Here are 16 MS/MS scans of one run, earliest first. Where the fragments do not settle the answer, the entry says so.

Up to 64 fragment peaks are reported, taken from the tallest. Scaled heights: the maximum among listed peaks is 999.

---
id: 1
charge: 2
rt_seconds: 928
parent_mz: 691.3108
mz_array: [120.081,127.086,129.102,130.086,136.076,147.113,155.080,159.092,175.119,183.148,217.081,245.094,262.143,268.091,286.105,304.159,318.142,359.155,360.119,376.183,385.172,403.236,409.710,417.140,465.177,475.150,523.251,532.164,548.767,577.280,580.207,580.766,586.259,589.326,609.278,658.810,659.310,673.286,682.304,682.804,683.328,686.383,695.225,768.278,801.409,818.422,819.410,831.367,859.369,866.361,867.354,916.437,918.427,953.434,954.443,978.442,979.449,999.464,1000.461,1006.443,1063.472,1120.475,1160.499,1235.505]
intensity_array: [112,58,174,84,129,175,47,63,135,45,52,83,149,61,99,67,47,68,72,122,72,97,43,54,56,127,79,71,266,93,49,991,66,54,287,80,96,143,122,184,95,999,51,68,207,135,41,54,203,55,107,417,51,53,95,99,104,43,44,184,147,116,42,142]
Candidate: YGPM(+15.99)DDPSVVER as its M+1 isotope
ID confidence: 99%
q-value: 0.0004
Ion assignments: 127.086 (internal GP-CO) | 136.076 (imm. Y) | 155.080 (internal GP) | 175.119 (y_1) | 245.094 (internal PM(+15.99)) | 304.159 (y_2) | 318.142 (b_3) | 360.119 (internal PM(+15.99)D) | 465.177 (b_4) | 475.150 (internal PM(+15.99)DD) | 548.767 (y_10-CH4SO++) | 577.280 (y_11-CH4SO++) | 580.207 (b_5) | 580.766 (y_10++) | 589.326 (y_5) | 609.278 (y_11++) | 658.810 (parent-CH4SO++) | 659.310 (parent-CH4SO++ isotope) | 686.383 (y_6) | 801.409 (y_7) | 916.437 (y_8) | 1063.472 (y_9)

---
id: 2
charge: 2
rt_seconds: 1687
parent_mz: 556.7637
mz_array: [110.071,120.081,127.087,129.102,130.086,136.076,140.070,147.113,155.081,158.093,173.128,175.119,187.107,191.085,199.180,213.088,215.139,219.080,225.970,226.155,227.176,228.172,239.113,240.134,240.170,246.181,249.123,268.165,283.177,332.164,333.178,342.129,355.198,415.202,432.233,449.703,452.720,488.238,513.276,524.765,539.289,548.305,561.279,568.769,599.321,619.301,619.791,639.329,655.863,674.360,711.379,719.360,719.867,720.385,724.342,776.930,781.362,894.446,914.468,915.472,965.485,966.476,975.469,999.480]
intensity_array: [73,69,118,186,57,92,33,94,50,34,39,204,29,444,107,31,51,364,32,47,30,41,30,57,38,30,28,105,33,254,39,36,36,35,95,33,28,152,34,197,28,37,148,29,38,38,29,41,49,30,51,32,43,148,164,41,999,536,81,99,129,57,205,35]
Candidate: M(+15.99)ALGYEAWR
ID confidence: 99%
Precursor error: +0.7 ppm
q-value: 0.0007
Ion assignments: 136.076 (imm. Y) | 155.081 (b_2-CH4SO) | 158.093 (y_1-NH3) | 175.119 (y_1) | 191.085 (a_2) | 219.080 (b_2) | 268.165 (b_3-CH4SO) | 332.164 (b_3) | 432.233 (y_3) | 524.765 (parent-CH4SO++) | 561.279 (y_4) | 724.342 (y_5) | 781.362 (y_6) | 894.446 (y_7) | 965.485 (y_8)

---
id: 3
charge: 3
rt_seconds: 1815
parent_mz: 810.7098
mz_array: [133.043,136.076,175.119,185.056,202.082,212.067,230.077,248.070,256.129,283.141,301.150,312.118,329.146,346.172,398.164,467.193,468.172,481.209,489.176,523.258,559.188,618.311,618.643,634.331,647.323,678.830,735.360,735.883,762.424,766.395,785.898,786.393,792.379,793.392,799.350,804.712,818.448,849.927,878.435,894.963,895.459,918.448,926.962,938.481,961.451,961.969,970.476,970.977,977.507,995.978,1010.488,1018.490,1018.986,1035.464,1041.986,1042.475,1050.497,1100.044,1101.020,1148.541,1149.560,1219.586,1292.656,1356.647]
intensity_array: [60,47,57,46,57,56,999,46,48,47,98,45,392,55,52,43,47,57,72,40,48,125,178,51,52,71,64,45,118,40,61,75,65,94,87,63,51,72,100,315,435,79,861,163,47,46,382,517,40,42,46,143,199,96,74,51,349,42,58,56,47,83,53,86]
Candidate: DNVC(+57.02)SPGGATIHALHVM(+15.99)ESGGFR as its M+2 isotope
ID confidence: 99%
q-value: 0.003
Ion assignments: 133.043 (imm. C(cam)) | 175.119 (y_1) | 202.082 (a_2) | 212.067 (b_2-H2O) | 230.077 (b_2) | 248.070 (internal C(+57.02)S) | 283.141 (internal PGGA) | 301.150 (a_3) | 312.118 (b_3-NH3) | 329.146 (b_3) | 489.176 (b_4) | 523.258 (y_5) | 559.188 (b_5-NH3) | 678.830 (y_12++) | 735.360 (y_13++) | 785.898 (y_14++) | 786.393 (y_14++ isotope) | 799.350 (y_7) | 849.927 (y_16++) | 878.435 (y_17++) | 894.963 (y_18-CH4SO++) | 895.459 (y_18-CH4SO++ isotope) | 918.448 (y_18-NH3++) | 926.962 (y_18++) | 938.481 (y_19-CH4SO++) | 961.969 (y_19-NH3++) | 970.476 (y_19++) | 970.977 (y_19++ isotope) | 1018.490 (y_20-CH4SO++) | 1018.986 (y_20-CH4SO++ isotope) | 1035.464 (y_9) | 1041.986 (y_20-NH3++) | 1050.497 (y_20++) | 1100.044 (y_21++) | 1148.541 (y_10) | 1219.586 (y_11) | 1292.656 (y_12-CH4SO) | 1356.647 (y_12)

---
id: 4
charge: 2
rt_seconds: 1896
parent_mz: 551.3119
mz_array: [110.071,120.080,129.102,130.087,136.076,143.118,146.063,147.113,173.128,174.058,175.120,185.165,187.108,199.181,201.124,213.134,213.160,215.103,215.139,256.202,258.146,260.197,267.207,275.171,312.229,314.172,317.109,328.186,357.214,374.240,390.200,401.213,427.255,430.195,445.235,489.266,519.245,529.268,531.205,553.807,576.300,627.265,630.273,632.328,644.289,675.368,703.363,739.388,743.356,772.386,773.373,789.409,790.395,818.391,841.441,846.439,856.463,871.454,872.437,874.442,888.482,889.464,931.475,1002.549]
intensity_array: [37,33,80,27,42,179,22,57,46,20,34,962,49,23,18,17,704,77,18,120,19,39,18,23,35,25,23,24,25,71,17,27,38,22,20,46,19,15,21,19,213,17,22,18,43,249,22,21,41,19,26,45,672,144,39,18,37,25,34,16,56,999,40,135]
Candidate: VLVDVSN(+0.98)NLK
ID confidence: 98%
Precursor error: +1.4 ppm
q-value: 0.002
Ion assignments: 129.102 (y_1-H2O) | 130.087 (y_1-NH3) | 147.113 (y_1) | 185.165 (a_2) | 187.108 (internal VS) | 213.160 (b_2) | 215.103 (internal VD) | 260.197 (y_2) | 312.229 (b_3) | 314.172 (internal VDV) | 317.109 (internal SN(+0.98)N) | 328.186 (internal LVD) | 357.214 (y_3-NH3) | 374.240 (y_3) | 427.255 (b_4) | 430.195 (internal SN(+0.98)NL) | 445.235 (y_8++) | 489.266 (y_4) | 576.300 (y_5) | 675.368 (y_6) | 772.386 (y_7-H2O) | 773.373 (y_7-NH3) | 790.395 (y_7) | 871.454 (y_8-H2O) | 872.437 (y_8-NH3) | 889.464 (y_8) | 1002.549 (y_9)

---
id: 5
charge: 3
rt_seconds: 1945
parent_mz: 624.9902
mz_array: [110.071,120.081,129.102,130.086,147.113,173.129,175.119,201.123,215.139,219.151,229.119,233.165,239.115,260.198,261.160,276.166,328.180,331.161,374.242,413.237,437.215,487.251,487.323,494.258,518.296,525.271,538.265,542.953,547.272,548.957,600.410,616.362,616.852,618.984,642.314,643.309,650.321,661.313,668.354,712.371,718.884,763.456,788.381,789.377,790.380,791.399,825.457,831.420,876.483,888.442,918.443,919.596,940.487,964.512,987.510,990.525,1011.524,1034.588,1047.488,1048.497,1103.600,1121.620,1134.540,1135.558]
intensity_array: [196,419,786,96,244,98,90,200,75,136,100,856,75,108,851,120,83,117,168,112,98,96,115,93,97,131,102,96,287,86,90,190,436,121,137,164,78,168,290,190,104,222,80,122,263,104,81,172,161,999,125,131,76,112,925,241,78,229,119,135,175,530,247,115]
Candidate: DIAHTPGVAADLGHIETR
ID confidence: 99%
Precursor error: -0.1 ppm
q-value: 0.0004
Ion assignments: 110.071 (imm. H) | 175.119 (y_1) | 201.123 (a_2) | 229.119 (b_2) | 276.166 (y_2) | 328.180 (y_5++) | 413.237 (y_7++) | 437.215 (b_4) | 518.296 (y_4) | 538.265 (b_5) | 548.957 (y_16+++) | 618.984 (parent-H2O+++) | 668.354 (y_13++) | 712.371 (y_6) | 718.884 (y_14++) | 791.399 (b_8) | 825.457 (y_7) | 940.487 (y_8) | 1011.524 (y_9) | 1048.497 (b_11)

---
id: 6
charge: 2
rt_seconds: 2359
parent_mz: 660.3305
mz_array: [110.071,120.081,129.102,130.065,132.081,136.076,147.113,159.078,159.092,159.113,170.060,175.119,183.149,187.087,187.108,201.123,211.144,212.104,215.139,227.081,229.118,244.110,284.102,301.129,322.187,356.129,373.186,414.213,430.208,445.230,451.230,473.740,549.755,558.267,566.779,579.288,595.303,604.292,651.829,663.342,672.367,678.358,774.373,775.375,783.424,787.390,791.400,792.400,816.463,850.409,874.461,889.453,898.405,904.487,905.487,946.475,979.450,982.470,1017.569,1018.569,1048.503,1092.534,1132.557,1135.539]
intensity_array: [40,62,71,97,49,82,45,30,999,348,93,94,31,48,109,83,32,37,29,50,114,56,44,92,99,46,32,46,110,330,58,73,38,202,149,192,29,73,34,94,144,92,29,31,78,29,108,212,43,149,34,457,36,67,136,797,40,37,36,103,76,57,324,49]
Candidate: SVWGPNVQEFR as its M+1 isotope
ID confidence: 99%
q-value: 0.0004
Ion assignments: 120.081 (imm. F) | 159.092 (imm. W) | 159.113 (a_2) | 175.119 (y_1) | 187.108 (b_2) | 212.104 (internal PN) | 244.110 (internal WG) | 322.187 (y_2) | 373.186 (b_3) | 430.208 (b_4) | 445.230 (y_7++) | 451.230 (y_3) | 473.740 (y_8++) | 558.267 (y_9-NH3++) | 566.779 (y_9++) | 579.288 (y_4) | 678.358 (y_5) | 775.375 (y_6-NH3) | 792.400 (y_6) | 889.453 (y_7) | 946.475 (y_8) | 1132.557 (y_9)

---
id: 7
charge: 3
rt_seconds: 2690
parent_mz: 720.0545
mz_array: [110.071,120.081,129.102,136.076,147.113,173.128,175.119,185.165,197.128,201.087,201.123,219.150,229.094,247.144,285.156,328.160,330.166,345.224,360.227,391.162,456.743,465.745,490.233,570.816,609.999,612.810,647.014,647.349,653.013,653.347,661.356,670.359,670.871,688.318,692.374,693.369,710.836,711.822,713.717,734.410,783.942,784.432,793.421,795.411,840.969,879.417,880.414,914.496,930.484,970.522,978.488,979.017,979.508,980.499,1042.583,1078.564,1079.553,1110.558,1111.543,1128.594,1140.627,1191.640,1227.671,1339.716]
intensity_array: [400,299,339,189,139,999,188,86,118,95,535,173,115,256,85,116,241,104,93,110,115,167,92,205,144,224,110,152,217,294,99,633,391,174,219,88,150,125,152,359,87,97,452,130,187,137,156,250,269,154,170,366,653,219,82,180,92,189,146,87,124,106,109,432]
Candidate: TVEFNVKPGGVVHTFAEGIR as its M+1 isotope
ID confidence: 99%
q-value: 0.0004
Ion assignments: 110.071 (imm. H) | 120.081 (imm. F) | 173.128 (a_2) | 175.119 (y_1) | 201.087 (internal AE) | 201.123 (b_2) | 330.166 (b_3) | 345.224 (y_3) | 391.162 (internal EFN) | 456.743 (y_8-H2O++) | 465.745 (y_8++) | 490.233 (internal VEFN) | 609.999 (y_17+++) | 653.013 (y_18+++) | 653.347 (y_18+++ isotope) | 661.356 (y_13-H2O++) | 670.359 (y_13++) | 692.374 (y_6) | 713.717 (parent-H2O+++) | 734.410 (y_14++) | 783.942 (y_15++) | 793.421 (y_7) | 840.969 (y_16++) | 914.496 (y_17++) | 930.484 (y_8) | 979.017 (y_18++) | 1227.671 (b_12) | 1339.716 (y_13)

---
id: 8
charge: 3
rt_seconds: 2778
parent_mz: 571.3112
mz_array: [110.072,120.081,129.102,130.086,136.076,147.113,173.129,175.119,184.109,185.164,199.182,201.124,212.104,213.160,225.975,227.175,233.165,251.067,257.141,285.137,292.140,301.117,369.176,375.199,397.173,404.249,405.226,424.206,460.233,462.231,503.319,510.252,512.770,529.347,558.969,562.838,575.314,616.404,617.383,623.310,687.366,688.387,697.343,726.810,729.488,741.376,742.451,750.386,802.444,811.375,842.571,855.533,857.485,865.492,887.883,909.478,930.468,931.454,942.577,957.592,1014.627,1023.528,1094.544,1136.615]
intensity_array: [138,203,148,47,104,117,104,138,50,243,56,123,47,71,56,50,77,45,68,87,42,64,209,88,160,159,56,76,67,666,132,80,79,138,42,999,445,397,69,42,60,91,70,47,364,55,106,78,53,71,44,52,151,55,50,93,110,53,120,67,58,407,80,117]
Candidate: VIGPHIYENLLSAER as its M+1 isotope
ID confidence: 99%
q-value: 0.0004
Ion assignments: 110.072 (imm. H) | 136.076 (imm. Y) | 175.119 (y_1) | 185.164 (a_2) | 213.160 (b_2) | 292.140 (internal GPH) | 375.199 (y_3) | 405.226 (internal IGPH) | 462.231 (y_4) | 575.314 (y_5) | 617.383 (b_6) | 741.376 (y_13-NH3++) | 802.444 (y_7) | 909.478 (b_8) | 1023.528 (b_9) | 1094.544 (y_9) | 1136.615 (b_10)

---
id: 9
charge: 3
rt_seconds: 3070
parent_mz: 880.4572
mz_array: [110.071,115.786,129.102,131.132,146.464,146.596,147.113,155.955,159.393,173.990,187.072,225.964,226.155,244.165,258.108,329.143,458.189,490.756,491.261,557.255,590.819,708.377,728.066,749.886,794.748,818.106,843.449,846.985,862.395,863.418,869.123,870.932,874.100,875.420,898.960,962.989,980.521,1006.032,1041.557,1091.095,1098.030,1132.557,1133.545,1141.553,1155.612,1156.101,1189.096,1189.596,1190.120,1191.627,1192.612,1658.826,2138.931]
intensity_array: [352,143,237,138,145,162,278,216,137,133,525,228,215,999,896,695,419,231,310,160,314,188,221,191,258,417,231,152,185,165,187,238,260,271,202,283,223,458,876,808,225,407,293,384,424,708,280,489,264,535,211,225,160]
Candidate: DAAAEVASYRPVIDSLHEQAASLPK as its M+1 isotope
ID confidence: 99%
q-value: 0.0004
Ion assignments: 110.071 (imm. H) | 129.102 (y_1-H2O) | 147.113 (y_1) | 187.072 (b_2) | 226.155 (y_2-H2O) | 244.165 (y_2) | 258.108 (b_3) | 329.143 (b_4) | 458.189 (b_5) | 490.756 (y_9++) | 491.261 (y_9++ isotope) | 557.255 (b_6) | 590.819 (y_11++) | 843.449 (y_8) | 874.100 (parent-H2O+++) | 962.989 (b_18++) | 980.521 (y_9) | 1006.032 (y_18++) | 1041.557 (y_19++) | 1091.095 (y_20++) | 1098.030 (b_21++) | 1132.557 (b_22-H2O++) | 1141.553 (b_22++) | 1155.612 (y_21++) | 1189.096 (b_23-H2O++) | 1189.596 (b_23-NH3++) | 1658.826 (b_16)

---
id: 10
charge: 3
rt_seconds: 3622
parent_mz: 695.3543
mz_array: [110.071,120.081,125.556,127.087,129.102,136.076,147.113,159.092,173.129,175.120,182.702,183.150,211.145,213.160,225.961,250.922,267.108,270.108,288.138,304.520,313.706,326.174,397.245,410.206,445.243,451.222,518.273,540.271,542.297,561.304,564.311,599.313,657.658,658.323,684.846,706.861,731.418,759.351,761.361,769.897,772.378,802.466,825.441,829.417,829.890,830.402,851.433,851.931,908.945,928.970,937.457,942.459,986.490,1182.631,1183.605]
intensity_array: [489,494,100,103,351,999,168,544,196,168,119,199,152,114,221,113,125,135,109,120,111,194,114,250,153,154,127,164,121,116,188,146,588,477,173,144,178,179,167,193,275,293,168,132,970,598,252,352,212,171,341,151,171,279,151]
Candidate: LPGN(+0.98)YGLWDQHAAVTWVR
ID confidence: 80%
Also possible: LPGNYGLWDQHAAVTWVR as its M+1 isotope - 5%
Ion assignments, taking the likeliest candidate: 110.071 (imm. H) | 136.076 (imm. Y) | 159.092 (imm. W) | 175.120 (y_1) | 183.150 (a_2) | 211.145 (b_2) | 270.108 (internal PGN(+0.98)) | 657.658 (y_17+++) | 684.846 (y_11++) | 731.418 (y_6) | 769.897 (y_13++) | 802.466 (y_7) | 851.433 (y_14++) | 851.931 (y_14++ isotope) | 908.945 (y_15++) | 937.457 (y_16++)

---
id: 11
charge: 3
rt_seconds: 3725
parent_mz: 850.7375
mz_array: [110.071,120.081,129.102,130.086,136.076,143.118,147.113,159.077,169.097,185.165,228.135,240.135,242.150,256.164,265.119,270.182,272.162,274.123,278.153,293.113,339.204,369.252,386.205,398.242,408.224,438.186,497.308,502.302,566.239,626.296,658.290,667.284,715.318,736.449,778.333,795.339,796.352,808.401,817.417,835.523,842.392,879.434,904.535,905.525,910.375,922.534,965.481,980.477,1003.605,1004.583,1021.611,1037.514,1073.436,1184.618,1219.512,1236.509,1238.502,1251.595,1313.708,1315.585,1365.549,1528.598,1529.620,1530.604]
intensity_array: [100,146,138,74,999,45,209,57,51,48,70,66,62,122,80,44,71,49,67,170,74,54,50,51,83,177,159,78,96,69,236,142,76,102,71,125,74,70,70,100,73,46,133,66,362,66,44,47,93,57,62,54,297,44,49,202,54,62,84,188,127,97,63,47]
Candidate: VGVLQPAAVSVYEYYDQTQC(+57.02)MK as its M+1 isotope
ID confidence: 99%
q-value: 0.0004
Ion assignments: 129.102 (a_2) | 130.086 (y_1-NH3) | 136.076 (imm. Y) | 147.113 (y_1) | 169.097 (internal PA) | 240.135 (internal PAA) | 242.150 (internal LQ) | 256.164 (b_3) | 265.119 (internal YE-CO) | 270.182 (internal GVL) | 278.153 (y_2) | 293.113 (internal YE) | 339.204 (internal LQP) | 369.252 (b_4) | 398.242 (internal GVLQ) | 438.186 (y_3) | 497.308 (b_5) | 566.239 (y_4) | 667.284 (y_5) | 736.449 (b_8) | 778.333 (y_6-NH3) | 795.339 (y_6) | 904.535 (b_10-H2O) | 905.525 (b_10-NH3) | 910.375 (y_7) | 922.534 (b_10) | 1003.605 (b_11-H2O) | 1004.583 (b_11-NH3) | 1021.611 (b_11) | 1073.436 (y_8) | 1236.509 (y_9) | 1313.708 (b_13) | 1365.549 (y_10) | 1528.598 (y_11)

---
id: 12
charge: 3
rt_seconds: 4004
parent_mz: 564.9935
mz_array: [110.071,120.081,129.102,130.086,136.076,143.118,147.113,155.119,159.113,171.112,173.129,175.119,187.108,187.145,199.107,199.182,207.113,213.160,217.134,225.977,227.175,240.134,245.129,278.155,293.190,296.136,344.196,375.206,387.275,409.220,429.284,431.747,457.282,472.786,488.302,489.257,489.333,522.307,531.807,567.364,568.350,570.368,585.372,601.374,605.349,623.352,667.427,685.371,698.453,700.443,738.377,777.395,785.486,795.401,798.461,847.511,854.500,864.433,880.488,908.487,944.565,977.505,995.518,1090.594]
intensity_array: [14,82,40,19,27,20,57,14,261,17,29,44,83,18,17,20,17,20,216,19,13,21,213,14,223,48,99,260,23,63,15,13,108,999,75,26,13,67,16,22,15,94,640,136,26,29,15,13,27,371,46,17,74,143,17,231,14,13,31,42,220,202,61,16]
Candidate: (+57.02)-THLLTDGLSIPTVLR
ID confidence: 40%
Also possible: TH(+57.02)LLTDGLSIPTVLR - 35%
Ion assignments, taking the likeliest candidate: 110.071 (imm. H) | 175.119 (y_1) | 293.190 (y_5++) | 296.136 (b_2) | 387.275 (y_3) | 409.220 (b_3) | 489.257 (b_9-H2O++) | 522.307 (b_4) | 567.364 (y_5-H2O) | 568.350 (y_5-NH3) | 585.372 (y_5) | 623.352 (b_5) | 698.453 (y_6) | 738.377 (b_6) | 777.395 (b_7-H2O) | 785.486 (y_7) | 795.401 (b_7) | 880.488 (a_8) | 908.487 (b_8) | 977.505 (b_9-H2O) | 995.518 (b_9) | 1090.594 (b_10-H2O)

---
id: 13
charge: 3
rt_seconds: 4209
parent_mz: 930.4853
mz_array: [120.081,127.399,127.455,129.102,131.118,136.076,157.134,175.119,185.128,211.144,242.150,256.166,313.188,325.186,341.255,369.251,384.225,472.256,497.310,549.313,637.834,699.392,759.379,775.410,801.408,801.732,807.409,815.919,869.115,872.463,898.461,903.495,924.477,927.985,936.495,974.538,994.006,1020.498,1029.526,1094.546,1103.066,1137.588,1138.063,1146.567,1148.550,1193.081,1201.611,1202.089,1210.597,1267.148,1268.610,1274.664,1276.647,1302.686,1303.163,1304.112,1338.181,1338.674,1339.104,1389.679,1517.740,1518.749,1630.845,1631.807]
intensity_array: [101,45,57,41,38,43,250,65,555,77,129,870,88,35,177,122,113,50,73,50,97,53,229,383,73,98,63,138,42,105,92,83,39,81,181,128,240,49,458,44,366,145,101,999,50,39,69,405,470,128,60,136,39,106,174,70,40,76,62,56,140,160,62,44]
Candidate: IAALQSFADQLIGADHYAKPEIFNR as its M+1 isotope
ID confidence: 99%
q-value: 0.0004
Ion assignments: 120.081 (imm. F) | 136.076 (imm. Y) | 157.134 (a_2) | 175.119 (y_1) | 185.128 (b_2) | 242.150 (internal LQ) | 256.166 (b_3) | 313.188 (internal ALQ) | 341.255 (a_4) | 369.251 (b_4) | 384.225 (internal AALQ) | 497.310 (b_5) | 549.313 (y_4) | 637.834 (y_10++) | 759.379 (y_13++) | 775.410 (y_6) | 807.409 (y_14-NH3++) | 815.919 (y_14++) | 872.463 (y_15++) | 903.495 (y_7) | 924.477 (parent-NH3+++) | 927.985 (y_16-NH3++) | 936.495 (y_16++) | 974.538 (y_8) | 994.006 (y_17++) | 1029.526 (y_18++) | 1094.546 (y_19-NH3++) | 1103.066 (y_19++) | 1137.588 (y_9) | 1138.063 (y_20-NH3++) | 1146.567 (y_20++) | 1201.611 (y_21-H2O++) | 1202.089 (y_21-NH3++) | 1210.597 (y_21++) | 1267.148 (y_22++) | 1274.664 (y_10) | 1302.686 (y_23++) | 1338.181 (y_24++) | 1338.674 (y_24++ isotope) | 1389.679 (y_11) | 1517.740 (y_13) | 1518.749 (y_13 isotope) | 1630.845 (y_14)

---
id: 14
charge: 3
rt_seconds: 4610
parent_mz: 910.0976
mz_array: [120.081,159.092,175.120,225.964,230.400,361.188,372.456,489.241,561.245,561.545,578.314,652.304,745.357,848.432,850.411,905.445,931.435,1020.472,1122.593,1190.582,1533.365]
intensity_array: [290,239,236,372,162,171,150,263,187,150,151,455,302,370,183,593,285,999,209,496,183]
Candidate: M(+15.99)GADGLALWFTTEQGLDGPVYGAADR as its M+1 isotope
ID confidence: 90%
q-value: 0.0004
Ion assignments: 120.081 (imm. F) | 159.092 (imm. W) | 175.120 (y_1) | 361.188 (y_3) | 489.241 (y_5) | 652.304 (y_6) | 745.357 (b_8) | 848.432 (y_8) | 905.445 (y_9) | 931.435 (b_9) | 1020.472 (y_10) | 1190.582 (y_12)

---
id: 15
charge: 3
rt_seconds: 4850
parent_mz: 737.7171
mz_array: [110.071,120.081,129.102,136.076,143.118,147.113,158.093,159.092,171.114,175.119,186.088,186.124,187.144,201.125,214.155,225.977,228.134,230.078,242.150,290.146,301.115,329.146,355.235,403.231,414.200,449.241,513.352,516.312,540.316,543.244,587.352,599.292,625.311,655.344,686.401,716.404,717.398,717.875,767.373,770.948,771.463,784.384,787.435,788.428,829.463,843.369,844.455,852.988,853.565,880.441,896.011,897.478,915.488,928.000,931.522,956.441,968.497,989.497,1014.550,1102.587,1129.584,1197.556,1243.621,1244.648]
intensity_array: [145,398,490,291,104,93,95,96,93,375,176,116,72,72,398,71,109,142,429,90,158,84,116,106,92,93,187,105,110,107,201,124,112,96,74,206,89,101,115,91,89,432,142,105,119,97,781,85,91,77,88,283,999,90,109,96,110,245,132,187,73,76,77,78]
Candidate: (+57.02)-ALINADELANDVAGAEALLDR
ID confidence: 60%
Ion assignments: 143.118 (internal VA-CO) | 158.093 (y_1-NH3) | 171.114 (internal VA) | 175.119 (y_1) | 186.088 (internal NA) | 214.155 (a_2) | 228.134 (internal IN) | 230.078 (internal ND) | 242.150 (b_2) | 290.146 (y_2) | 301.115 (internal NAD) | 329.146 (internal NDV) | 355.235 (b_3) | 403.231 (y_3) | 414.200 (internal INAD) | 449.241 (y_9-H2O++) | 516.312 (y_4) | 540.316 (b_5) | 587.352 (y_5) | 655.344 (b_6) | 716.404 (y_6) | 784.384 (b_7) | 787.435 (y_7) | 844.455 (y_8) | 880.441 (b_8-NH3) | 897.478 (b_8) | 915.488 (y_9) | 968.497 (b_9) | 1014.550 (y_10) | 1129.584 (y_11) | 1197.556 (b_11) | 1243.621 (y_12)

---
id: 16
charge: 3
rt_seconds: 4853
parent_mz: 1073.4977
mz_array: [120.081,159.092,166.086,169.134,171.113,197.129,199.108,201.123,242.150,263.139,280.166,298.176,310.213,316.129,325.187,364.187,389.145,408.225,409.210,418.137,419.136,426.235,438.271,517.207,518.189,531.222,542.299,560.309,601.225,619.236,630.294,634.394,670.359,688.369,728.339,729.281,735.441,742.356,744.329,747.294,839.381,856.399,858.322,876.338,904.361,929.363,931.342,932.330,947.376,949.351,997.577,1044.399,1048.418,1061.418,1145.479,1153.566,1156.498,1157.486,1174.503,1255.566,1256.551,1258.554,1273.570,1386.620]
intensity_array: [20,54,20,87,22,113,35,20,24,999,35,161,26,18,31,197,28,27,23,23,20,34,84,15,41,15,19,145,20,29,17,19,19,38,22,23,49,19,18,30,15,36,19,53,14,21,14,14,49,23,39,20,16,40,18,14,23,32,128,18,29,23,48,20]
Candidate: SDWETQEANIVC(+57.02)QEINC(+57.02)GSPVIQPVTPF
ID confidence: 99%
Precursor error: +0.5 ppm
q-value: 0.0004
Ion assignments: 120.081 (imm. F) | 159.092 (imm. W) | 166.086 (y_1) | 169.134 (internal PV-CO) | 171.113 (internal TP-CO) | 197.129 (internal PV) | 199.108 (internal TP) | 201.123 (internal VT) | 242.150 (internal IQ) | 263.139 (y_2) | 280.166 (internal PVT-H2O) | 298.176 (internal PVT) | 310.213 (internal PVI) | 316.129 (internal WE) | 325.187 (internal QPV) | 364.187 (y_3) | 389.145 (b_3) | 418.137 (internal C(+57.02)QE) | 419.136 (internal NC(+57.02)GS) | 426.235 (internal QPVT) | 438.271 (internal PVIQ) | 517.207 (internal VC(+57.02)QE) | 518.189 (b_4) | 531.222 (internal C(+57.02)QEI) | 542.299 (y_5-H2O) | 560.309 (y_5) | 601.225 (b_5-H2O) | 619.236 (b_5) | 634.394 (internal PVIQPV) | 670.359 (y_6-H2O) | 688.369 (y_6) | 729.281 (b_6-H2O) | 747.294 (b_6) | 858.322 (b_7-H2O) | 876.338 (b_7) | 929.363 (b_8-H2O) | 947.376 (b_8) | 997.577 (y_9) | 1044.399 (b_9-NH3) | 1061.418 (b_9) | 1156.498 (b_10-H2O) | 1174.503 (b_10) | 1255.566 (b_11-H2O) | 1256.551 (b_11-NH3) | 1273.570 (b_11)

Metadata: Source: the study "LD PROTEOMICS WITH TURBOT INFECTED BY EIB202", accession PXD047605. Derived from Scophthalmus maximus. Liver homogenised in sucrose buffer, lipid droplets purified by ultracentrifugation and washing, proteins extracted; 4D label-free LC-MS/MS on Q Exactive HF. Recorded for this sample: material: liver lipid droplets; time: 48 hours post-injection; treatment: PBS injection (control). Protein digestion was performed with trypsin. The peptide ions were fragmented by HCD; the mass spectrometer was Q Exactive HF.